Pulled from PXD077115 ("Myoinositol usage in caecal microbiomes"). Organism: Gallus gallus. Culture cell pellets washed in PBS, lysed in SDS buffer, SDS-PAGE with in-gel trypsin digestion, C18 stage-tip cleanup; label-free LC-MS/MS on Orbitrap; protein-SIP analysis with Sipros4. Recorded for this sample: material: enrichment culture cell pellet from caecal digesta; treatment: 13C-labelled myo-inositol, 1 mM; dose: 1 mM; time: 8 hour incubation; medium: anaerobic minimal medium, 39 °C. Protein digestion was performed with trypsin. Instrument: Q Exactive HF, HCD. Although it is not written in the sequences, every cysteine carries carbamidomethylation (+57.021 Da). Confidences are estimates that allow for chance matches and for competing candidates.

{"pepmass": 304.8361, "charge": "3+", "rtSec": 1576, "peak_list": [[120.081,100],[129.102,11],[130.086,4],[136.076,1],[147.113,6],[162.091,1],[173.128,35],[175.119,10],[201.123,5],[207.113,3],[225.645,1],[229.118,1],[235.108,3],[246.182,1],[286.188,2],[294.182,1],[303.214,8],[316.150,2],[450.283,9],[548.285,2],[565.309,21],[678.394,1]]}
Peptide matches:
1) FSLDFKR: 99%
Modifications: none
Elemental formula: C43H65N11O11
Calculated mass: 911.4865 Da
Bond coverage: 5 of 6
Observed mass: 911.486 Da
Residues the ladder does not order: F1-S2
What each peak is: F immonium at 120.081; int. SL-CO at 173.128; y1 at 175.119; int. SL at 201.123; a2 at 207.113; y3++ at 225.645; int. LD at 229.118; b2 at 235.108; y2-NH3 at 286.188; y2 at 303.214; int. SLD at 316.150; y3 at 450.283; y4-NH3 at 548.285; y4 at 565.309; y5 at 678.394